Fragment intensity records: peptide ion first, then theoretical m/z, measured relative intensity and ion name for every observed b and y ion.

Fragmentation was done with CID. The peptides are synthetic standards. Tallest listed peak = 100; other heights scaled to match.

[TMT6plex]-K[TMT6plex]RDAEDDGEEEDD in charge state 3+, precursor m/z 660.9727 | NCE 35
BEGIN PEAKS
249.072; 7.7 = y2
378.114; 3.8 = y3
429.782; 32.7 = b3++
465.300; 5.8 = b4++
507.157; 3.8 = y4
529.822; 17.3 = b5++
587.428; 50.0 = b1
636.200; 11.5 = y5
644.849; 100.0 = b7++
673.359; 7.7 = b8++
693.221; 5.8 = y6
737.881; 36.5 = b9++
802.402; 50.0 = b10++
808.248; 13.5 = y7
858.556; 9.6 = b3
866.923; 61.5 = b11++
923.275; 1.9 = y8
924.437; 21.2 = b12++
1123.355; 3.8 = y10
END PEAKS

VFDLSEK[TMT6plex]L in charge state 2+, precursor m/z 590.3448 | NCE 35
BEGIN PEAKS
247.144; 1.0 = b2
362.171; 6.0 = b3
467.276; 4.0 = y6++
475.255; 19.0 = b4
489.360; 10.0 = y2
524.797; 100.0 = b7++
540.811; 4.0 = y7++
562.287; 23.0 = b5
618.402; 6.0 = y3
691.330; 3.0 = b6
705.434; 10.0 = y4
818.518; 3.0 = y5
933.545; 5.0 = y6
END PEAKS

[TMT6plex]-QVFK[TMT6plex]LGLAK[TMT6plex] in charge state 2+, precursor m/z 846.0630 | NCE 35
BEGIN PEAKS
358.229; 38.0 = b1
376.276; 60.0 = y1
447.313; 33.0 = y2
457.297; 27.0 = b2
481.315; 8.0 = b4++
537.857; 9.0 = b5++
544.384; 12.0 = y6++
560.397; 15.0 = y3
566.368; 12.0 = b6++
604.366; 20.0 = b3
617.418; 100.0 = y4
617.918; 26.0 = y7++
622.910; 15.0 = b7++
658.429; 34.0 = b8++
667.452; 29.0 = y8++
730.502; 59.0 = y5
961.624; 46.0 = b4
1074.708; 49.0 = b5
1087.760; 40.0 = y6
1131.729; 18.0 = b6
1234.829; 47.0 = y7
1244.813; 47.0 = b7
1315.850; 47.0 = b8
1333.897; 43.0 = y8
END PEAKS